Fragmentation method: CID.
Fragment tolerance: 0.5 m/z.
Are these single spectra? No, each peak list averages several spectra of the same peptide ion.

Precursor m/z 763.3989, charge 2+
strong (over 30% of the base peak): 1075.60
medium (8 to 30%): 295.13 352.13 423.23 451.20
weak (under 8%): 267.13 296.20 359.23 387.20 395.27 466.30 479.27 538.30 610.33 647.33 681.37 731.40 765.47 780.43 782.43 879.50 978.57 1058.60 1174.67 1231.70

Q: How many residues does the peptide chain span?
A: 14 residues.

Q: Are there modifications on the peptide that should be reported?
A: Yes, the following: oxidation on M1.

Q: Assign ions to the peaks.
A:
y(4)	479.27
y(5)	610.33
y(6)	681.37
y(7)	780.43
y(8)	879.50
y(9)	978.57
y(10)	1075.60
y(10)(2+)	538.30
y(11)	1174.67
y(12)	1231.70
b(2)	295.13
b(3)	352.13
b(4)	451.20
b(6)	647.33
y(10)-NH3	1058.60
a(2)	267.13
a(4)	423.23

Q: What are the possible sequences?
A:
- M(+15.99)FGVPVVVAMNAFK - 0.99

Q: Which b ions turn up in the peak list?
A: b2, b3, b4 and b6.